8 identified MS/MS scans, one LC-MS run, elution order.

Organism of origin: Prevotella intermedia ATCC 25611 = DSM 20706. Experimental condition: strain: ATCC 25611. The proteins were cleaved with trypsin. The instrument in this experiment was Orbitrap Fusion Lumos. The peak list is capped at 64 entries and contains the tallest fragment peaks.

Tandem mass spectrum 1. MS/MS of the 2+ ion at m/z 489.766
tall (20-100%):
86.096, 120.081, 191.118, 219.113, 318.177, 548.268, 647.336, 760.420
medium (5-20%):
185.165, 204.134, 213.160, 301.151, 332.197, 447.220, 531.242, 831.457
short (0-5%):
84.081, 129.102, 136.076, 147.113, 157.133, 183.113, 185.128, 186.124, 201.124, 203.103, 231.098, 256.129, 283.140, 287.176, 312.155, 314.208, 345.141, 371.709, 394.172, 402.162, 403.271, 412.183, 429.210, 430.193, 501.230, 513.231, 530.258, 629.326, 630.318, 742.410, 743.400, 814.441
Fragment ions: 147.113 = y1 +K | 204.134 = y2 +G | 318.177 = y3 +N | 447.220 = y4 +E | 548.268 = y5 +T | 647.336 = y6 +V | 760.420 = y7 +L | 831.457 = y8 +A | 219.113 = b2 +FA | 332.197 = b3 +L | 129.102 = y1-H2O | 186.124 = y2-H2O | 301.151 = y3-NH3 | 429.210 = y4-H2O | 430.193 = y4-NH3 | 530.258 = y5-H2O | 531.242 = y5-NH3 | 629.326 = y6-H2O | 742.410 = y7-H2O | 743.400 = y7-NH3 | 371.709 = y7-H2O 2+ | 191.118 = a2 | 157.133 = int(AL-CO) | 183.113 = int(VT-H2O) | 185.128 = int(AL) | 185.165 = int(LV-CO) | 201.124 = int(VT) | 203.103 = int(TE-CO) | 213.160 = int(LV) | 231.098 = int(TE) | 314.208 = int(LVT) | 345.141 = int(TEN) | 402.162 = int(TENG) | 84.081 = imm. K-NH3 | 86.096 = imm. L/I | 120.081 = imm. F
Best match: FALVTENGK [very high]
Mods: none

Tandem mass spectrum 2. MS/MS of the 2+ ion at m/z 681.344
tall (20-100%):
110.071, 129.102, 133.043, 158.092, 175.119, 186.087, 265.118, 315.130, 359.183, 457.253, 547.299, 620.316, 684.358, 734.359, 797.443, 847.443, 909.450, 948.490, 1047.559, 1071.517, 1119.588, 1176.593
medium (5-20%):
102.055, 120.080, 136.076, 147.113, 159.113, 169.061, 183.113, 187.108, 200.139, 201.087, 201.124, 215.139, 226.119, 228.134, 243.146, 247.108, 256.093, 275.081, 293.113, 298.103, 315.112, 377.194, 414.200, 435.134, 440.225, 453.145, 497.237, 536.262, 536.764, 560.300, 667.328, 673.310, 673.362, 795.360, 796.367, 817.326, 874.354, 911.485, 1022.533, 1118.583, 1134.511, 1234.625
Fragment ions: 175.119 = y1 +R | 457.253 = y4 +PNA | 620.316 = y5 +Y | 734.359 = y6 +N | 847.443 = y7 +I | 948.490 = y8 +T | 1047.559 = y9 +V | 1176.593 = y10 +E | 186.087 = b2 +NA | 315.130 = b3 +E | 414.200 = b4 +V | 440.225 = y4-NH3 | 169.061 = b2-NH3 | 298.103 = b3-NH3 | 497.237 = b5-H2O | 158.092 = a2 | 183.113 = int(VT-H2O) | 200.139 = int(IN-CO) | 201.087 = int(AE) | 201.124 = int(VT) | 215.139 = int(TI) | 228.134 = int(IN) | 102.055 = imm. E | 136.076 = imm. Y
Best match: NAEVTINYPNAR [very high]
Mods: none

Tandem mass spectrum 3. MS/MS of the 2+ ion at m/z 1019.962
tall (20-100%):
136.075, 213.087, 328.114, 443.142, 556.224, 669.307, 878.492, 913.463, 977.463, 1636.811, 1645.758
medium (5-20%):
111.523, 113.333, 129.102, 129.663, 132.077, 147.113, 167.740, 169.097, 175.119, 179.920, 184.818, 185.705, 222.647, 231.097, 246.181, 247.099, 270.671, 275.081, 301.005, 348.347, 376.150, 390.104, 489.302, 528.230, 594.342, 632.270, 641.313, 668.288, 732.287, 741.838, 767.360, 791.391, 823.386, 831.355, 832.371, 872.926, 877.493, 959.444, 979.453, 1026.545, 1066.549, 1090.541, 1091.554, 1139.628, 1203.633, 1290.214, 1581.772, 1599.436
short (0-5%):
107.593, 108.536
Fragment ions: 147.113 = y1 +K | 246.181 = y2 +V | 489.302 = y4 +KD | 977.463 = y8 | 1090.541 = y9 +L | 1203.633 = y10 +L | 1645.758 = y14 | 823.386 = y14 2+ | 231.097 = b2 +ET | 129.102 = y1-H2O | 913.463 = y8-CH4SO | 959.444 = y8-H2O | 1026.545 = y9-CH4SO | 1139.628 = y10-CH4SO | 1581.772 = y14-CH4SO | 213.087 = b2-H2O | 376.150 = b3-H2O | 831.355 = b14-NH3 2+ | 328.114 = int(PDD) | 443.142 = int(PDDD) | 556.224 = int(PDDDL) | 669.307 = int(PDDDLL) | 732.287 = int(PEM(+15.99)DKD) | 136.075 = imm. Y | 1091.554 = y9 13C
Best match: ETYPDDDLLPEM(+15.99)DKDVK [very high]
Mods: oxidation on M12

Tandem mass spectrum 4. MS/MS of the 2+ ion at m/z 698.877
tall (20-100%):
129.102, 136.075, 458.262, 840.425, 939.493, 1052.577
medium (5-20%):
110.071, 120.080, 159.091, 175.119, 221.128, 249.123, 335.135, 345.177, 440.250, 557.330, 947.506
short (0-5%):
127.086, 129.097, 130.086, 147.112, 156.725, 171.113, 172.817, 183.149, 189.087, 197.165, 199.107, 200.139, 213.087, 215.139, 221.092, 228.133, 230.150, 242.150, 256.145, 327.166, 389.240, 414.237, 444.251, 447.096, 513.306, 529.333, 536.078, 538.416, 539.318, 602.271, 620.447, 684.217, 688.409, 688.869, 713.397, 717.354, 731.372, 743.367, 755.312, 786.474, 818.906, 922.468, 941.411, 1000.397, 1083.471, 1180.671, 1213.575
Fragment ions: 175.119 = y1 +R | 743.367 = y5 | 840.425 = y6 +P | 939.493 = y7 +V | 1052.577 = y8 +L | 1180.671 = y9 +K | 345.177 = b3 +DTK | 458.262 = b4 +L | 557.330 = b5 +V | 922.468 = y7-NH3 | 327.166 = b3-H2O | 440.250 = b4-H2O | 539.318 = b5-H2O | 189.087 = a2 | 529.333 = a5 | 230.150 = int(TK) | 136.075 = imm. Y
Best match: DTKLVPYIYER [very high]
Mods: none

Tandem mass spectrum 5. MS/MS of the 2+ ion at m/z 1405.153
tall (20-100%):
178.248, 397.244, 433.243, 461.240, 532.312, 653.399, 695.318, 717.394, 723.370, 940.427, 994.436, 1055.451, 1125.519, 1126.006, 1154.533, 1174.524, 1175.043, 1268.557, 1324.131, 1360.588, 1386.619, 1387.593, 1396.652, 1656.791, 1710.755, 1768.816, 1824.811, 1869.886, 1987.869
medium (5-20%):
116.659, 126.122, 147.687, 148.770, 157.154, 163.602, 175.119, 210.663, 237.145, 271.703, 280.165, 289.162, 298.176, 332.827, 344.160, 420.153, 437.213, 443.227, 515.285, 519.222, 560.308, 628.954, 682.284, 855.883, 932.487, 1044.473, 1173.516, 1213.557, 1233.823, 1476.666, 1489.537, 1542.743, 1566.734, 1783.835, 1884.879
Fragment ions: 175.119 = y1 +R | 940.427 = y8 | 1055.451 = y9 +D | 1154.533 = y10 +V | 1268.557 = y11 +N | 1476.666 = y13 +AH | 1710.755 = y15 +PH | 855.883 = y15 2+ | 1824.811 = y17 +GG | 1987.869 = y18 +Y | 994.436 = y18 2+ | 1125.519 = y20 2+ +YV | 1175.043 = y21 2+ +V | 461.240 = b4 | 560.308 = b5 +V | 723.370 = b6 +Y | 1869.886 = b17 | 1387.593 = y12-H2O | 344.160 = b3-H2O | 443.227 = b4-H2O | 433.243 = a4 | 532.312 = a5 | 1396.652 = parent-NH3 2+ | 280.165 = int(PTV-H2O) | 298.176 = int(PTV) | 397.244 = int(PTVV)
Best match: YPTVVYVYGGPHAHNVDASWNYGSR [very high]
Mods: none

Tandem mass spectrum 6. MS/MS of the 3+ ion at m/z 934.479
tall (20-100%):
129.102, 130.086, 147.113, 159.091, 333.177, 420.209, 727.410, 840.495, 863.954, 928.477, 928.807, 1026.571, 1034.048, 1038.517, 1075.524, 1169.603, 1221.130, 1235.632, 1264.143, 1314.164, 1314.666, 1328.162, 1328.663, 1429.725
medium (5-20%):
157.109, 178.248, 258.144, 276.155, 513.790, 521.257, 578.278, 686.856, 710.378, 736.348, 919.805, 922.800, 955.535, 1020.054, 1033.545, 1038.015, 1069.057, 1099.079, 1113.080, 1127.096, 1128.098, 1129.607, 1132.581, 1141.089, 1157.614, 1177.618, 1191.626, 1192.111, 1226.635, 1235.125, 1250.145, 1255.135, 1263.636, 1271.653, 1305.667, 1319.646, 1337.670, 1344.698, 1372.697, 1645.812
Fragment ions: 147.113 = y1 +K | 276.155 = y2 +E | 333.177 = y3 +G | 420.209 = y4 +S | 521.257 = y5 +T | 578.278 = y6 +G | 736.348 = y8 +AS | 1075.524 = y11 +PLE | 1429.725 = y14 +PTR | 1038.015 = y19 2+ | 727.410 = b7 | 840.495 = b8 +I | 1026.571 = b9 +W | 513.790 = b9 2+ | 1157.614 = b10 +M | 1271.653 = b11 +N | 1372.697 = b12 +T | 686.856 = b12 2+ | 863.954 = b15 2+ +PTR | 1033.545 = b18 2+ +PLE | 1069.057 = b19 2+ +A | 1141.089 = b21 2+ +SG | 1235.125 = b23 2+ +TS | 1263.636 = b24 2+ +G | 1328.162 = b25 2+ +E | 129.102 = y1-H2O | 130.086 = y1-NH3 | 258.144 = y2-H2O | 1314.666 = y13-H2O | 1314.164 = y25-H2O 2+ | 710.378 = b7-NH3 | 1132.581 = b21-NH3 2+ | 1255.135 = b24-NH3 2+ | 1319.646 = b25-NH3 2+ | 928.477 = parent-H2O 3+ | 928.807 = parent-NH3 3+ | 159.091 = imm. W | 1034.048 = b18 2+ 13C | 1038.517 = y19 2+ 13C | 1235.632 = b23 2+ 13C | 1264.143 = b24 2+ 13C | 1328.663 = b25 2+ 13C
Best match: RLVSGVDIWMNTPTRPLEASGTSGEK [very high]
Mods: none

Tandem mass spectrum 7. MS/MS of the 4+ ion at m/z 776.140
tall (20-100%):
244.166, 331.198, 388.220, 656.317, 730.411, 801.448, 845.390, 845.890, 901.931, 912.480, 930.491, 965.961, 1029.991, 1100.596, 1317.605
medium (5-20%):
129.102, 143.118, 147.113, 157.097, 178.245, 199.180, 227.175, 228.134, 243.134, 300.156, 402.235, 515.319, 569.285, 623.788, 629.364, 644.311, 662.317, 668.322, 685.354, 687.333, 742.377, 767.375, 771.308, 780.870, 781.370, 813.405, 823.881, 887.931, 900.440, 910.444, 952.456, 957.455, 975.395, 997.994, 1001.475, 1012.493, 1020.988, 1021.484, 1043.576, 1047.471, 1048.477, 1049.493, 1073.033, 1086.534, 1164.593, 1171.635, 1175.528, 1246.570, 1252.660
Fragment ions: 147.113 = y1 +K | 244.166 = y2 +P | 331.198 = y3 +S | 402.235 = y4 +A | 515.319 = y5 +I | 629.364 = y6 +N | 730.411 = y7 +T | 801.448 = y8 +A | 930.491 = y9 +E | 1043.576 = y10 +I | 1100.596 = y11 +G | 1171.635 = y12 +A | 157.097 = b2 +VG | 569.285 = b6 | 656.317 = b7 +S | 900.440 = b9 +PF | 1047.471 = b10 +M(+15.99) | 1175.528 = b11 +Q | 1246.570 = b12 +A | 623.788 = b12 2+ | 1317.605 = b13 +A | 780.870 = b15 2+ +KD | 845.390 = b16 2+ +E | 901.931 = b17 2+ +L | 965.961 = b18 2+ +Q | 644.311 = b18 3+ | 1001.475 = b19 2+ +A | 1029.991 = b20 2+ +G | 1086.534 = b21 2+ +I | 912.480 = y9-H2O | 957.455 = b18-NH3 2+ | 1020.988 = b20-H2O 2+ | 1021.484 = b20-NH3 2+ | 129.102 = a2 | 228.134 = int(NI) | 243.134 = int(EL) | 300.156 = int(GIE) | 781.370 = b15 2+ 13C | 845.890 = b16 2+ 13C | 1048.477 = b10 13C
Best match: VGGAFHSPFM(+15.99)QAAKDELQAGIEATNIASPK [very high]
Mods: oxidation on M10

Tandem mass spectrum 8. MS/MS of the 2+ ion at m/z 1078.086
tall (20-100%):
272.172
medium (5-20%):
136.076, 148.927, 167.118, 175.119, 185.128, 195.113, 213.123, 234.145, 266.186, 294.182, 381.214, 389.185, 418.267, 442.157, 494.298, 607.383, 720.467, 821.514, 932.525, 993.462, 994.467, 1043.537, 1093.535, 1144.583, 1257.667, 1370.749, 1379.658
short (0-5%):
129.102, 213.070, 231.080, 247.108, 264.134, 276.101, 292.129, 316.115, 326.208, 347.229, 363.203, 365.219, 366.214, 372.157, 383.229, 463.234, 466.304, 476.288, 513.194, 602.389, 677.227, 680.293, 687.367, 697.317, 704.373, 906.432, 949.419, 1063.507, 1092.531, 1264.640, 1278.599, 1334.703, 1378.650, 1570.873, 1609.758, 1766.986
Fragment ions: 234.145 = y2 +SK | 347.229 = y3 +L | 418.267 = y4 +A | 602.389 = y6 +AL | 1043.537 = y10 | 1144.583 = y11 +T | 1257.667 = y12 +L | 1370.749 = y13 +I | 1570.873 = y15 +SI | 1766.986 = y17 +PV | 932.525 = y18 2+ +P | 292.129 = b2 +QY | 389.185 = b3 +P | 129.102 = y1-H2O | 372.157 = b3-NH3 | 264.134 = a2 | 294.182 = int(PPV) | 381.214 = int(PPVS) | 442.157 = int(PNDD) | 494.298 = int(PPVSI) | 513.194 = int(PNDDA) | 607.383 = int(PPVSII) | 136.076 = imm. Y
Best match: QYPPVSIILTPNDDALALSK [very high]
Mods: none